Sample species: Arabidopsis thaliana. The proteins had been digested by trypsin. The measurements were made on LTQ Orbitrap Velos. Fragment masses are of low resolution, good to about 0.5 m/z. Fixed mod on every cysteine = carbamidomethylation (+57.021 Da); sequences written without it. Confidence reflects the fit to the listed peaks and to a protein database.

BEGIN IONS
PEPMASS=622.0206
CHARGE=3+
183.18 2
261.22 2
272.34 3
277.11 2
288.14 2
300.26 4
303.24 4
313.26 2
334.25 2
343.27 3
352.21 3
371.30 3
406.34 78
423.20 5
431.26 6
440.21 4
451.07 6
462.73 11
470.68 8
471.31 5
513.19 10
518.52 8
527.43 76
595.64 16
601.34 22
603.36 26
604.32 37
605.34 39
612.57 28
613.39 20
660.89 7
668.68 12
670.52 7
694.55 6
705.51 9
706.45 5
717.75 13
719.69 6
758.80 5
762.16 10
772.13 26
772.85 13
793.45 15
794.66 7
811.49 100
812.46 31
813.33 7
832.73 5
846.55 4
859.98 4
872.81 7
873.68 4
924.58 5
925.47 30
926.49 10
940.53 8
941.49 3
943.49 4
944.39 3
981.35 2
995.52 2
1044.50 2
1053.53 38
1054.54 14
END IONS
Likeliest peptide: KPSPIQM(+15.99)AAIPLGLQQR
Probability correct: 0.98
PTMs: oxidation on M7; Formula: C82H142N24O23S; Error: -0.0 ppm; Share of listed intensity explained: 54%; Order not shown by the fragments: K1-S3, P4-A8, P11-L12, Q16-R17
Interpreted peaks: y2 (303.24) | b3 (313.26) | y7 2+ (406.34) | y3 (431.26) | y8 2+ (462.73) | b9 2+ (470.68) | b10-H2O 2+ (518.52) | b10 2+ (527.43) | y5 (601.34) | b13 2+ (660.89) | b14 2+ (717.75) | b15-H2O 2+ or b15-NH3 2+ (772.85) | y7-H2O (793.45) | y7 (811.49) | y7 M+1 (812.46) | y8 (924.58) | b9 (940.53) | b9 M+1 (941.49) | y9 (995.52) | b10 (1053.53) | b10 M+1 (1054.54)